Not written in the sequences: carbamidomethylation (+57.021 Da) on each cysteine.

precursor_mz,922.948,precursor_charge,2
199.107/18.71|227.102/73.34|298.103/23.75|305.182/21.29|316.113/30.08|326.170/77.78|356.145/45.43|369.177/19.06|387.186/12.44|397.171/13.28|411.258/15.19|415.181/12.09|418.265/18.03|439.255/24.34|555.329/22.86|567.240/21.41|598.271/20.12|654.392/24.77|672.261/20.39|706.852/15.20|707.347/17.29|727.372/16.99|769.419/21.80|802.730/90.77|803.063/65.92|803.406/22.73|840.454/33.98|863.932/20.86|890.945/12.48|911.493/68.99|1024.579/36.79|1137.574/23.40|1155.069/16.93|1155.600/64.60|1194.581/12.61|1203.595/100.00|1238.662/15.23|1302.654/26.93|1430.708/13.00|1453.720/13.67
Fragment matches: 305.182 y3 +GTK, 418.265 y4 +L, 555.329 y5 +H, 654.392 y6 +V, 769.419 y7 +D, 840.454 y8 +A, 911.493 y9 +A, 1024.579 y10 +L, 1302.654 y12 +M[Oxidation]M, 1430.708 y13 +Q, 316.113 b3 +EAD, 415.181 b4 +V, 1238.662 y12-64, 706.852 y13-18(2+), 707.347 y13-17(2+), 298.103 b3-18, 397.171 b4-18, 672.261 b6-18, 387.186 a4, 890.945 precursor-64(2+)
Peptide matches:
  EADVQM[Oxidation]MLAADVHLGTK | very high, 98%
Modifications: oxidation on M6; Calculated monoisotopic mass: 1843.8808 Da; Explained intensity: 38%; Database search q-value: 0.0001; Protein match: Small ribosomal subunit protein uS2 (AXG93_4751s1100, A0A176VH07); Location: 7-23; Species: Marchantia polymorpha; Stretches of unproven order: E1-D3, M6-M7, G15-K17

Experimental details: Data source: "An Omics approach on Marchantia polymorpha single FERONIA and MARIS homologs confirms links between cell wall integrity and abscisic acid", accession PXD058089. The biological source of the sample is Marchantia polymorpha. Experimental condition: run type: fraction series; material: thallus with rhizoids; pooled conditions: Tak-1, Tak-2, Mpfer-1, Mpmri-1; extract: strong cation exchange fractionation; fraction: SCX fraction 6. Protein digestion was performed with trypsin. Mass spectrometer: Q Exactive Plus. Fragmentation method: HCD.